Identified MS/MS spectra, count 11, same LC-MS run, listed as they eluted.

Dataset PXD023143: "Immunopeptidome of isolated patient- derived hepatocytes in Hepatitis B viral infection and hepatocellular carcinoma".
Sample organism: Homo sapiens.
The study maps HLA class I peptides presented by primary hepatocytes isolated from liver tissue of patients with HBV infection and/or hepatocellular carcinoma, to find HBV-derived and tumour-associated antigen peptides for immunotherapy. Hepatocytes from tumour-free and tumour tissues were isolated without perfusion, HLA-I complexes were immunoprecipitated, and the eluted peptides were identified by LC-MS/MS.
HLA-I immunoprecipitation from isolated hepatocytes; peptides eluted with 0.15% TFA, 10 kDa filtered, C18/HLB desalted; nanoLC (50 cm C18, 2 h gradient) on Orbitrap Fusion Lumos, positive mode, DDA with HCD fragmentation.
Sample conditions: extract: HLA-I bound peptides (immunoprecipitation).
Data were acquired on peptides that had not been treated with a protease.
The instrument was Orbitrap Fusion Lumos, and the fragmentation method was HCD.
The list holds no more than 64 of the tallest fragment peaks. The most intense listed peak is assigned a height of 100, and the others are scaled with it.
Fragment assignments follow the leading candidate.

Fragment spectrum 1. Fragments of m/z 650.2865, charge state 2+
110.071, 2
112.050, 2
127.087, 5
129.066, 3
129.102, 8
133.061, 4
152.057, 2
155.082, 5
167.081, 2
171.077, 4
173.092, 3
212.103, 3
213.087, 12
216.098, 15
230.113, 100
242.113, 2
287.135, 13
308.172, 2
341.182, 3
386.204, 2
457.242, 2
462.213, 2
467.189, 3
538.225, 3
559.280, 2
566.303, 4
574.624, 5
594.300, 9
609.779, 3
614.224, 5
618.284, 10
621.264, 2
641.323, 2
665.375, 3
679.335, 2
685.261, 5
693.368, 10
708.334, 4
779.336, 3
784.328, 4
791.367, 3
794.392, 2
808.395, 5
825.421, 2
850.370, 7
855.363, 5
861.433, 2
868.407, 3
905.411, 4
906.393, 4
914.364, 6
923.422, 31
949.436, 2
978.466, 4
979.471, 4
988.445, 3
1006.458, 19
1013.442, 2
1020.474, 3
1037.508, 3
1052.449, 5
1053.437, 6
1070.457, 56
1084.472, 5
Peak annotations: immonium H at 110.071, y1 at 133.061, y2-H2O at 212.103, y2-NH3 at 213.087, b2 at 216.098, y2 at 230.113, b3 at 287.135, internal-VAH at 308.172, b4 at 386.204, b5 at 457.242, b9²⁺ at 462.213, internal-HVDD at 467.189, a6 at 566.303, b6 at 594.300, prec-CH4SO²⁺ at 618.284, a7 at 665.375, b7 at 693.368, y7-CH4SO at 779.336, b8-NH3 at 791.367, b8 at 808.395, y8-CH4SO at 850.370, b9-H2O at 905.411, b9-NH3 at 906.393, y8 at 914.364, b9 at 923.422, y9-CH4SO at 949.436, b10-CH4SO at 1006.458, y9 at 1013.442, y10-CH4SO at 1020.474, b10-H2O at 1052.449, b10-NH3 at 1053.437, b10 at 1070.457, y10 at 1084.472
Candidates:
#1 TNAVAHVDDM[Oxidation]PN (confidence 99%)
Modifications: oxidation on M10; Mass error: +1.8 ppm; Intensity explained: 77%; Protein match: Hemoglobin subunit alpha (HBA1, P69905); Residues whose order the peaks leave open: T1-N2

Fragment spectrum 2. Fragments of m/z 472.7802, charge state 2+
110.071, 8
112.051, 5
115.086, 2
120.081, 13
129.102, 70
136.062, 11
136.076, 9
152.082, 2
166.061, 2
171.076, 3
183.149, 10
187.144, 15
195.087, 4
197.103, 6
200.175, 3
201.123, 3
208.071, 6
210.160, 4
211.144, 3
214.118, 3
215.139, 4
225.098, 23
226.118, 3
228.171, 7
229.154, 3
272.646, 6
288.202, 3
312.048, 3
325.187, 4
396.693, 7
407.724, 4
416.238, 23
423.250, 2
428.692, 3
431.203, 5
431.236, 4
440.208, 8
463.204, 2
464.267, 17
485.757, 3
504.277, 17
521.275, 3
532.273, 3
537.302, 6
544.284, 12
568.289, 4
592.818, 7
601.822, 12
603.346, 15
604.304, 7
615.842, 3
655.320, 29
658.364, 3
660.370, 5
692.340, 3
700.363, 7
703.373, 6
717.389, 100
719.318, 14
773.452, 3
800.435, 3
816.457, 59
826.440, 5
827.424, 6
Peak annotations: a2 at 200.175, b2-H2O at 210.160, b2-NH3 at 211.144, b2 at 228.171, y2 at 288.202, b3-NH3 at 325.187, prec-NH3²⁺ at 464.267, y4 at 504.277, y5 at 603.346, y6-NH3 at 700.363, y6 at 717.389, y7 at 816.457
Candidates:
#1 KVNVSERL (confidence 99%)
Modifications: none; Mass error: +0.8 ppm; Intensity explained: 37%; Protein match: Amine oxidase [flavin-containing] A (MAOA, P21397); Residues whose order the peaks leave open: S5-E6, R7-L8

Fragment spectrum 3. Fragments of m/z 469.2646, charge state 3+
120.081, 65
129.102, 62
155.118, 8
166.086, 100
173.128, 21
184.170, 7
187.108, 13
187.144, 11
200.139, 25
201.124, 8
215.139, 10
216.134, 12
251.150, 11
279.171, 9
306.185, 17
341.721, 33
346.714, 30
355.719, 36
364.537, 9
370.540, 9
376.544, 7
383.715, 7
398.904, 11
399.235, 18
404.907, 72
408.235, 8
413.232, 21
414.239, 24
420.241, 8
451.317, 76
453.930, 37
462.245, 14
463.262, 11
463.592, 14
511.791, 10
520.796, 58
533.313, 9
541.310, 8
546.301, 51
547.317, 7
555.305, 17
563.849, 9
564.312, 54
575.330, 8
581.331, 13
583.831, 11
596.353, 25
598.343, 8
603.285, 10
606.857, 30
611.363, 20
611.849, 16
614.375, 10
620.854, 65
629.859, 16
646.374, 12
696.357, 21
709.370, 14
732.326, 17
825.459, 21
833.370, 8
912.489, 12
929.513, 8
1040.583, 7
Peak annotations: immonium F at 120.081, y1 at 166.086, internal-SL-CO at 173.128, internal-SL at 201.124, internal-KS at 216.134, y2 at 279.171, b5²⁺ at 306.185, b6-H2O²⁺ at 346.714, b6²⁺ at 355.719, b7²⁺ at 413.232, prec-H2O³⁺ at 463.262, prec-NH3³⁺ at 463.592, b9-H2O²⁺ at 511.791, b9²⁺ at 520.796, b10-H2O²⁺ at 555.305, b10²⁺ at 564.312, y5 at 581.331, y10²⁺ at 583.831, b5 at 611.363, b11-H2O²⁺ at 611.849, b11²⁺ at 620.854, y6 at 696.357, b7 at 825.459, b8 at 912.489, b9 at 1040.583
Candidates:
#1 [Gln->pyro-Glu]-QKSRKVDSKSLF (confidence 99%)
Modifications: cyclisation to pyroglutamate on the N-terminus; Mass error: -0.4 ppm; Intensity explained: 48%; Protein match: Carbamoyl-phosphate synthase [ammonia], mitochondrial (CPS1, P31327); Residues whose order the peaks leave open: Q1-K2, S3-K5

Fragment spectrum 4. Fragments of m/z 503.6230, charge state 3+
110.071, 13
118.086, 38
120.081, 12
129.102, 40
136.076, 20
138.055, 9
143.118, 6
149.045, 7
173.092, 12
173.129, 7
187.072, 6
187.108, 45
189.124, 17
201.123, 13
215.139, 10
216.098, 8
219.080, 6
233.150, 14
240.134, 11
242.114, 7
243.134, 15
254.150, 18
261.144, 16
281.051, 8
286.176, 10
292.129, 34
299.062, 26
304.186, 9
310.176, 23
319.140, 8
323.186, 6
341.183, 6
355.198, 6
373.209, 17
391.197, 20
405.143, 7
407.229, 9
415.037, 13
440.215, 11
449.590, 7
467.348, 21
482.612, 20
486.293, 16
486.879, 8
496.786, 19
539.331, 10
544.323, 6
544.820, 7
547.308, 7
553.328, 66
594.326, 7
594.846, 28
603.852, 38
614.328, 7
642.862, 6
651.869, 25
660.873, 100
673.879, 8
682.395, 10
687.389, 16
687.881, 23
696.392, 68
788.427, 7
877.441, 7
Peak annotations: immonium H at 110.071, y1 at 118.086, internal-AD at 187.072, y2 at 189.124, internal-LT at 215.139, internal-TN at 216.098, internal-ALT at 286.176, b3 at 323.186, b10²⁺ at 496.786, b11-H2O²⁺ at 544.323, b11-NH3²⁺ at 544.820, b11²⁺ at 553.328, b12-H2O²⁺ at 594.846, b12²⁺ at 603.852, b13-H2O²⁺ at 651.869, b13²⁺ at 660.873, b14-H2O²⁺ at 687.389, b14-NH3²⁺ at 687.881, b14²⁺ at 696.392
Candidates:
#1 KGHGKKVADALTNAV (confidence 90%)
Modifications: none; Mass error: +0.1 ppm; Intensity explained: 46%; Protein match: Hemoglobin subunit alpha (HBA1, P69905); Residues whose order the peaks leave open: K1-H3, G4-A10

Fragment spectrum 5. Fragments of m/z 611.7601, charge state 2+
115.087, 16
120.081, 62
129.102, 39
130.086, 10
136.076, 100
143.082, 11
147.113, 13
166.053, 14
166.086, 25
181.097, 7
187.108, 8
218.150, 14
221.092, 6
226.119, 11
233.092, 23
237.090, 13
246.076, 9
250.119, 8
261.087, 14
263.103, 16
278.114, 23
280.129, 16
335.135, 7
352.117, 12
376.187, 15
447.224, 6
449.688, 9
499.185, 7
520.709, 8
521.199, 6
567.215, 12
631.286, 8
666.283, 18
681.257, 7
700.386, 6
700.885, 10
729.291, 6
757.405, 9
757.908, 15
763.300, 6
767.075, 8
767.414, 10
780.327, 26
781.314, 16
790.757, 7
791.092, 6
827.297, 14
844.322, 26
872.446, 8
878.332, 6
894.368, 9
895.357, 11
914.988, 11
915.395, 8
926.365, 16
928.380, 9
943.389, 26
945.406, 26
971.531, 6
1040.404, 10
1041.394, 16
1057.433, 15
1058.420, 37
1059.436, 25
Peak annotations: immonium F at 120.081, immonium Y at 136.076, y1 at 166.086, a2 at 250.119, b2-NH3 at 261.087, y2-NH3 at 263.103, b2 at 278.114, y2 at 280.129, b3 at 335.135, b9-NH3²⁺ at 520.709, y5 at 631.286, b6 at 729.291, b7-NH3 at 827.297, b7 at 844.322, a8 at 915.395, b8-NH3 at 926.365, y8-NH3 at 928.380, b8 at 943.389, y8 at 945.406, b9-NH3 at 1040.404, b9 at 1057.433
Candidates:
#1 YNGQEHDVNF (confidence 99%)
Modifications: none; Mass error: +0.5 ppm; Intensity explained: 45%; Protein match: Carbamoyl-phosphate synthase [ammonia], mitochondrial (CPS1, P31327); Residues whose order the peaks leave open: Y1-N2, Q4-E5

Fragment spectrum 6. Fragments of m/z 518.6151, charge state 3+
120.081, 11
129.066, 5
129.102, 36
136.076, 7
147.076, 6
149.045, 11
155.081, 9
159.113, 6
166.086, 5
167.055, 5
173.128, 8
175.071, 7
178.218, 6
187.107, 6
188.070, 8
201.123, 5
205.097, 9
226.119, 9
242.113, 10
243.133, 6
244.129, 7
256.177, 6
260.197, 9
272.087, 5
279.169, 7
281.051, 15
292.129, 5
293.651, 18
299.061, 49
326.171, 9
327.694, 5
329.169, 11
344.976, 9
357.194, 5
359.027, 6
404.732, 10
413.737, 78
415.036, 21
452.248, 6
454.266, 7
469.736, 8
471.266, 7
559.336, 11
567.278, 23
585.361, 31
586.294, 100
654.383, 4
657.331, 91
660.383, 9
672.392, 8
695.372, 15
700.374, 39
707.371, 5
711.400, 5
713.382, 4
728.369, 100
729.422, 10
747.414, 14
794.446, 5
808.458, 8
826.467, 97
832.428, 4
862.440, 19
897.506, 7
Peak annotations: b2-NH3²⁺ at 120.081, internal-PG at 155.081, internal-VS-CO at 159.113, internal-VS at 187.107, internal-APG at 226.119, internal-PGS at 242.113, internal-DK at 244.129, b2 at 256.177, y2 at 260.197, b5²⁺ at 293.651, internal-PLD at 326.171, y6-H2O²⁺ at 327.694, b6²⁺ at 329.169, y8-H2O²⁺ at 404.732, y8²⁺ at 413.737, internal-PGSPL at 452.248, internal-PLDK at 454.266, b4 at 471.266, internal-PGSPLD at 567.278, y5 at 585.361, b5 at 586.294, y6-H2O at 654.383, b6 at 657.331, y6 at 672.392, a7 at 700.374, y7-H2O at 711.400, b7 at 728.369, y8-H2O at 808.458, y8 at 826.467, y9 at 897.506
Candidates:
#1 RVSQDAAPGSPLDKL (confidence 99%)
Modifications: none; Mass error: +1.6 ppm; Intensity explained: 68%; Protein match: Hydroxymethylglutaryl-CoA synthase, mitochondrial (HMGCS2, P54868); Residues whose order the peaks leave open: R1-V2, S3-Q4, P8-G9, P11-D13, K14-L15

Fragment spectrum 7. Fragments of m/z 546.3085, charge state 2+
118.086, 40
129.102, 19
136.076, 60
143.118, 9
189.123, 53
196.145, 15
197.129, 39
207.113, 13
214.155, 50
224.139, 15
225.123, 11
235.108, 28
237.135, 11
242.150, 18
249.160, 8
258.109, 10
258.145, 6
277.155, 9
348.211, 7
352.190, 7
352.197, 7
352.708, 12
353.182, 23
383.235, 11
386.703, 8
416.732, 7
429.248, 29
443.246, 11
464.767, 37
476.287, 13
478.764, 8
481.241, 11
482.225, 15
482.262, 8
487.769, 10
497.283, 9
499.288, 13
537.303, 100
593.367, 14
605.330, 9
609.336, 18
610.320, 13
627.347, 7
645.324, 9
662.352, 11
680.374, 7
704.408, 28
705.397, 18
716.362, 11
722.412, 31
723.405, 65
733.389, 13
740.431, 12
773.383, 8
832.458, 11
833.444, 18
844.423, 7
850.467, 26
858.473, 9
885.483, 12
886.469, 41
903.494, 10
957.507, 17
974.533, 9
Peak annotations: y1 at 118.086, immonium Y at 136.076, y2 at 189.123, internal-YA-CO at 207.113, a2 at 214.155, b2-H2O at 224.139, b2-NH3 at 225.123, internal-YA at 235.108, b2 at 242.150, internal-IY-CO at 249.160, internal-QE at 258.109, internal-EK at 258.145, internal-IY at 277.155, y3 at 352.190, b3-H2O at 352.197, b3-NH3 at 353.182, y7-H2O²⁺ at 416.732, b7-H2O²⁺ at 443.246, internal-KIYA at 476.287, b8-H2O²⁺ at 478.764, b4-H2O at 481.241, b4-NH3 at 482.225, b8²⁺ at 487.769, internal-LQEK at 499.288, prec-H2O²⁺ at 537.303, y5 at 593.367, b5-H2O at 609.336, b5-NH3 at 610.320, b5 at 627.347, y6 at 722.412, b6-NH3 at 723.405, b6 at 740.431, y7-H2O at 832.458, y7-NH3 at 833.444, y7 at 850.467, b7-H2O at 885.483, b7-NH3 at 886.469, b7 at 903.494, b8-NH3 at 957.507, b8 at 974.533
Candidates:
#1 QLQEKIYAV (confidence 99%)
Modifications: none; Mass error: +0.2 ppm; Intensity explained: 71%; Protein match: Integrin alpha-D (ITGAD, Q13349); Residues whose order the peaks leave open: Q1-L2

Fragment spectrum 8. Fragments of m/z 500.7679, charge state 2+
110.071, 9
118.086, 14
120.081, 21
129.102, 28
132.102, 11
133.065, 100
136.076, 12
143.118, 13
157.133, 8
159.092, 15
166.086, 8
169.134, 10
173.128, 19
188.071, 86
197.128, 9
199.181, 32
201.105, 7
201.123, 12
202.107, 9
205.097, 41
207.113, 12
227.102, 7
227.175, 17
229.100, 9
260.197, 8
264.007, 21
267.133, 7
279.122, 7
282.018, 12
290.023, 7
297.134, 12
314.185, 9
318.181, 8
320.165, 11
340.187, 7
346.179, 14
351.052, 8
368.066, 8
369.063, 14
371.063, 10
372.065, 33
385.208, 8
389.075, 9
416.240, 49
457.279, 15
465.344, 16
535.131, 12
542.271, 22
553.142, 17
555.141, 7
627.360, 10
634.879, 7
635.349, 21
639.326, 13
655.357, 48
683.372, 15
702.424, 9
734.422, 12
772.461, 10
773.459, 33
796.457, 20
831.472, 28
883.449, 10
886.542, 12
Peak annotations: immonium H at 110.071, y1 at 118.086, immonium Y at 136.076, a2 at 157.133, y3 at 346.179, b5 at 542.271, a6 at 627.360, b6 at 655.357, b8 at 883.449
Candidates:
#1 AIYHGIPMV (confidence 85%)
#2 other (confidence 15%)
Modifications: none; Mass error: +0.1 ppm; Intensity explained: 13%; Residues whose order the peaks leave open: A1-G5, P7-M8

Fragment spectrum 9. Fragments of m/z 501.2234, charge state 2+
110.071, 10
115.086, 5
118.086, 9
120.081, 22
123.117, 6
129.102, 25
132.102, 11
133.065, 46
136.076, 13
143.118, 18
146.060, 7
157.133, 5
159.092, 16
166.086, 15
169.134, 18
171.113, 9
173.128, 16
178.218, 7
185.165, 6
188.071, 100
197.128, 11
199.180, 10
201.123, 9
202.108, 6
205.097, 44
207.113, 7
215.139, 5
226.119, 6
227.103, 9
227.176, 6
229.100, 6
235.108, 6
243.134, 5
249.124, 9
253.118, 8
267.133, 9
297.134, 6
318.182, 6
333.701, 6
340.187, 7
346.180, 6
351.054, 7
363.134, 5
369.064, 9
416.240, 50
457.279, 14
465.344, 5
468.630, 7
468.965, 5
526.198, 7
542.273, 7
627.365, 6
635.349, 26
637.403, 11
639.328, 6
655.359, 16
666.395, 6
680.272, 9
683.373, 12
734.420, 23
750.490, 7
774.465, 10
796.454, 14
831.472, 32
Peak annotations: immonium Y at 136.076, immonium W at 159.092, y1 at 205.097, b3 at 363.134, b4 at 526.198, b6-H2O at 680.272
Candidates:
#1 M[Oxidation]TNYATVW (confidence 90%)
Modifications: oxidation on M1; Mass error: -0.2 ppm; Intensity explained: 11%; Protein match: ATP-dependent RNA helicase A (DHX9, Q08211); Residues whose order the peaks leave open: M1-N3, A5-V7

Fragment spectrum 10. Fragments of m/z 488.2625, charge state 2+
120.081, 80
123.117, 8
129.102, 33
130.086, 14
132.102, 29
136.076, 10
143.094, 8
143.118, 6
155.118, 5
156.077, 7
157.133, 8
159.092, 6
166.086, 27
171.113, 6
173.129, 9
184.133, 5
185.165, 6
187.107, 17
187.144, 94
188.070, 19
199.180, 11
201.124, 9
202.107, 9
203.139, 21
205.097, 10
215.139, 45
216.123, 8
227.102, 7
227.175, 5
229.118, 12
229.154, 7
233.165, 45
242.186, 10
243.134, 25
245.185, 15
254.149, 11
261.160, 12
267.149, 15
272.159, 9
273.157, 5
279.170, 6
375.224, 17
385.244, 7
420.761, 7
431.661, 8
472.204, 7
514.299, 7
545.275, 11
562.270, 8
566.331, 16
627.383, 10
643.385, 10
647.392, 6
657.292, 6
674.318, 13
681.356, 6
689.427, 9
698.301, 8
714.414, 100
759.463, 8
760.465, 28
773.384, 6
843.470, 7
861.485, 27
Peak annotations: y1 at 132.102, a2 at 157.133, y2 at 203.139, b5 at 545.275, b6-NH3 at 657.292, b6 at 674.318, b7 at 773.384
Candidates:
#1 ALM[Oxidation]NVEVAL (confidence 90%)
Modifications: oxidation on M3; Mass error: -0.2 ppm; Intensity explained: 9%; Protein match: Histone-lysine N-methyltransferase 2D (KMT2D, O14686); Residues whose order the peaks leave open: A1-V5

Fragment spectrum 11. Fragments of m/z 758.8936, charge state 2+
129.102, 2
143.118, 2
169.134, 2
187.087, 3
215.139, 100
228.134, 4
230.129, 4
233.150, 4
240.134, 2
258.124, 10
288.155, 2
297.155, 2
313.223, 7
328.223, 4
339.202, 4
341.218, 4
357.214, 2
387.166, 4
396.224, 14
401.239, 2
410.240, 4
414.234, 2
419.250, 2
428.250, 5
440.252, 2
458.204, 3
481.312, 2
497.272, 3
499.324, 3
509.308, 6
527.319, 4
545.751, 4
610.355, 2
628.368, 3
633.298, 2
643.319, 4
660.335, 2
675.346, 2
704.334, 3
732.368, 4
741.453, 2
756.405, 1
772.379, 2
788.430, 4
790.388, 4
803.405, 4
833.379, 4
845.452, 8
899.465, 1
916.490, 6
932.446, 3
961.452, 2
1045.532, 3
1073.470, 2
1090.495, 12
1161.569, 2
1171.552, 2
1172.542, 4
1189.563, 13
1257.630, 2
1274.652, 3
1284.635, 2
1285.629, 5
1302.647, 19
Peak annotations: y2 at 215.139, a2 at 230.129, b2 at 258.124, y3 at 328.223, b3 at 387.166, b4 at 458.204, b10²⁺ at 545.751, b6 at 643.319, b7-H2O at 772.379, b7 at 790.388, b9 at 961.452, b10-NH3 at 1073.470, b10 at 1090.495, a11 at 1161.569, b11-H2O at 1171.552, b11-NH3 at 1172.542, b11 at 1189.563, a12 at 1274.652, b12-H2O at 1284.635, b12-NH3 at 1285.629, b12 at 1302.647
Candidates:
#1 AWEAGKFGNEVIPV (confidence 99%)
Modifications: none; Mass error: +0.3 ppm; Intensity explained: 59%; Protein match: Acetyl-CoA acetyltransferase, mitochondrial (ACAT1, P24752); Residues whose order the peaks leave open: A1-W2, G5-K6, G8-N9, P13-V14